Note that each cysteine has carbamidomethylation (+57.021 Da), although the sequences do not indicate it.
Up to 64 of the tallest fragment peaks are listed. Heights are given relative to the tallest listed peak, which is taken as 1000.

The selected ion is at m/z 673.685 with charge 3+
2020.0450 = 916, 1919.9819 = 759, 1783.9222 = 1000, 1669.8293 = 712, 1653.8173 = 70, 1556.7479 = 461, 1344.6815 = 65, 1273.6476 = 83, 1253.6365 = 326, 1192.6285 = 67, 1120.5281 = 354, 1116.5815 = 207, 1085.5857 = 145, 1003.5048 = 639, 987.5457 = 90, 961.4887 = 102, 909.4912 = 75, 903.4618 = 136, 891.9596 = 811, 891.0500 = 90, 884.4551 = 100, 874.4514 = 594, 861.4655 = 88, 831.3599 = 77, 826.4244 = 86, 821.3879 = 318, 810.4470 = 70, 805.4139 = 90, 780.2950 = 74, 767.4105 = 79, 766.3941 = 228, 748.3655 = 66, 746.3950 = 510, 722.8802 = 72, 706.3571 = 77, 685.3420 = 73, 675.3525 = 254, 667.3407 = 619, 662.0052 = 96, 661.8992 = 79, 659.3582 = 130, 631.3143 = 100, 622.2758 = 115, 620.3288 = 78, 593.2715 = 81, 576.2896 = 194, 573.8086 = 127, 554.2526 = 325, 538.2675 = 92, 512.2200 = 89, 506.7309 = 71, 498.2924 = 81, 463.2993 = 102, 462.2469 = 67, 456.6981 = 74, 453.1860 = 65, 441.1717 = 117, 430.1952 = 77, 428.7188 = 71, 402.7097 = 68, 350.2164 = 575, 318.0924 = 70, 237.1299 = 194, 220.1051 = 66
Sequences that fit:
- VHLLSTDHLEQAVNTWR: very high
Mods: none
Theoretical neutral mass: 2018.0334 Da
Bonds covered: 12 of 16
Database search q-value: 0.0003
Species: Homo sapiens
Neutral mass: 2018.033 Da
Marked peaks:
m/z 891.9596: y15^2
m/z 1919.9819: y16
m/z 1669.8293: y14
m/z 1003.5048: y8
m/z 874.4514: y7
m/z 350.2164: b3
m/z 746.3950: y6
m/z 1556.7479: y13
m/z 1253.6365: y10
m/z 675.3525: y5
m/z 766.3941: b7
m/z 1116.5815: y9
m/z 576.2896: y4
m/z 237.1299: b2
m/z 903.4618: b8
m/z 441.1717: int(STDH)
m/z 463.2993: b4
m/z 826.4244: y14-18^2
m/z 1273.6476: b11
m/z 428.7188: y7-18^2
m/z 462.2469: y3
m/z 1344.6815: b12

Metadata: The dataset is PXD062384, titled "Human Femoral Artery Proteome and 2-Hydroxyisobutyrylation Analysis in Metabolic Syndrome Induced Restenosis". In terms of species, the sample is from Homo sapiens. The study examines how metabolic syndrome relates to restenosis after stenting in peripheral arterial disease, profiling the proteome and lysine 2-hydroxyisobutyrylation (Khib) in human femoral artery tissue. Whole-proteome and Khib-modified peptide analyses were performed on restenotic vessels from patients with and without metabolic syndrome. Enzyme used for proteolysis: trypsin. The peptides were measured on timsTOF Pro. Where isotope peaks gave a fragment's charge, it was converted to its singly charged m/z.